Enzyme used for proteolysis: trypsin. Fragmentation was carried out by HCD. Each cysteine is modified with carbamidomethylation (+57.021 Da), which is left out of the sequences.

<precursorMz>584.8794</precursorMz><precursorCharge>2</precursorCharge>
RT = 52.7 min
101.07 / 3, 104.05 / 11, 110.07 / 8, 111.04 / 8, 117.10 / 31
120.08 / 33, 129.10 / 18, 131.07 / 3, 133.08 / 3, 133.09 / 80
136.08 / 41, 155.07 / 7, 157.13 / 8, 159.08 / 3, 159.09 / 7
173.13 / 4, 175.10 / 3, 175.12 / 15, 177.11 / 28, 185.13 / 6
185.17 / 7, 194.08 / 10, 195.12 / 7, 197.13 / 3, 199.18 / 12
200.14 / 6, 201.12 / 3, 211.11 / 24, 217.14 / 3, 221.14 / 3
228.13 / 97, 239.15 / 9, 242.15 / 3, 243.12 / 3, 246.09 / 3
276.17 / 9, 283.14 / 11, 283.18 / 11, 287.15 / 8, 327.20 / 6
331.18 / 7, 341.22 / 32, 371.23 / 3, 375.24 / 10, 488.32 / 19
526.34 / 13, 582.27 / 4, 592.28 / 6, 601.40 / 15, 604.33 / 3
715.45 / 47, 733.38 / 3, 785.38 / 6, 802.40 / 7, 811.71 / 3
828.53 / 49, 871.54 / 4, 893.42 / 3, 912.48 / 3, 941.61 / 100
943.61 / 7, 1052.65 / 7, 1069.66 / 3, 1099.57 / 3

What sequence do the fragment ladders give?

The precursor at m/z 584.8794, charge 2+, has a neutral mass of 1167.744 Da.

y ladder, starting at 19.018 for water plus a proton, read from the C-terminus:
y1 175.12: +156.10 = R
y2 276.17: +101.05 = T
y3 375.24: +99.07 = V
y4 488.32: +113.08 = L/I
y5 601.40: +113.08 = L/I
y6 715.45: +114.05 = N
y7 828.53: +113.08 = L/I
y8 941.61: +113.08 = L/I
From: last y ion; to: whole peptide (MH+); difference: 227.14 = a gap (could be A + R, or L/I + N, or Q + V, in either order)

b ions in order from the N-terminus, measured from a proton (1.007):
b2 228.13: +227.12 = a gap (could be A + R, or L/I + N, or Q + V, in either order)
b3 341.22: +113.09 = L/I

Result: <227.12>LLNLLVTR, incomplete where a mass is shown. Any L could be I.

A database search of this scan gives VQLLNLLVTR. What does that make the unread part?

227.12: VQ, 227.127 by calculation
Calculated mass 1167.734 Da; observed 1167.744 Da.

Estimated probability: 0.90
Fragment matches: 101.07 (Q immonium) | 173.13 (internal VT-28) | 175.12 (y1) | 200.14 (a2) | 201.12 (internal VT) | 211.11 (b2-17) | 228.13 (b2) | 242.15 (internal QL) | 276.17 (y2) | 341.22 (b3) | 375.24 (y3) | 488.32 (y4) | 526.34 (y9-18^2+) | 601.40 (y5) | 715.45 (y6) | 828.53 (y7) | 941.61 (y8) | 1052.65 (y9-17)